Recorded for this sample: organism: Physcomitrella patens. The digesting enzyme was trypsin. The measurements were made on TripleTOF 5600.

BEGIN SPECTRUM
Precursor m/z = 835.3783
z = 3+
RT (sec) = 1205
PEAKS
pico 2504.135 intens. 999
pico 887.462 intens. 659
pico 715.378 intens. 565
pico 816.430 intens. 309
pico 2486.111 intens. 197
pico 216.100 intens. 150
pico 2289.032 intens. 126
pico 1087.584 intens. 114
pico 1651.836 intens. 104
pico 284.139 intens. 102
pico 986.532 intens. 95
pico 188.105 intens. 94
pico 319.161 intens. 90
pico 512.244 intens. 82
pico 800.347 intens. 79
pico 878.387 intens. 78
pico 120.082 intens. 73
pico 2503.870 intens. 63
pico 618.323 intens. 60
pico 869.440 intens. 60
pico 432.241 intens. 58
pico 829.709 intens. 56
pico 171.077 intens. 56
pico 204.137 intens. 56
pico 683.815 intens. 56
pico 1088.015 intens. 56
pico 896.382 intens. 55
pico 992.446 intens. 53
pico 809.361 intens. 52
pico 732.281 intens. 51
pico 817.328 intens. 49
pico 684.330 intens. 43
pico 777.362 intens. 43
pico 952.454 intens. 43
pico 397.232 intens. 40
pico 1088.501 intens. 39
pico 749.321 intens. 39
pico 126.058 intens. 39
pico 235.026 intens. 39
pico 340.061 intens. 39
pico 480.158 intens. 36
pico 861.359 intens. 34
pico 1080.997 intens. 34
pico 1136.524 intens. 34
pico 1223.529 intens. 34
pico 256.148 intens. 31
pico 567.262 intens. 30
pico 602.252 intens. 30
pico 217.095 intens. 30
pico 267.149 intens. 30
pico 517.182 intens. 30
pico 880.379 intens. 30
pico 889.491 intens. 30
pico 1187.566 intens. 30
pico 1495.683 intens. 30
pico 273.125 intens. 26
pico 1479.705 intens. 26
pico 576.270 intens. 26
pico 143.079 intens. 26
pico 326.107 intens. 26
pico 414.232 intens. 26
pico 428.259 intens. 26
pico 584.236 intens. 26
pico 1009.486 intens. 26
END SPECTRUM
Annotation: 120.082 -> Imm-F, 188.105 -> a2, 204.137 -> y2, 216.100 -> b2, 284.139 -> int(PW), 319.161 -> y3, 414.232 -> y4-18, 432.241 -> y4, 584.236 -> b6-18, 602.252 -> b6, 618.323 -> y5, 715.378 -> y6, 732.281 -> b7-17, 749.321 -> b7, 816.430 -> y7, 829.709 -> prec-17^3, 869.440 -> y8-18, 878.387 -> b8-18, 887.462 -> y8, 896.382 -> b8, 986.532 -> y9, 992.446 -> b9-17, 1009.486 -> b9, 1087.584 -> y10, 1088.015 -> y17^2, 1136.524 -> y18-17^2, 1495.683 -> y11, 2289.032 -> y18, 2504.135 -> prec
Interpretation: NTNGSQFFLC(gsh)TVATPWLDGK
ID confidence: high
PTMs: glutathionylation on C10
Formula: C109H162N28O36S2
Monoisotopic mass: 2503.1148 Da
Mass error: -0.7 ppm
Intensity explained: 72%
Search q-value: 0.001
Precursor neutral mass: 2503.113 Da
Order not fixed by the main ion series: N1-T2, G4-Q6, G19-K20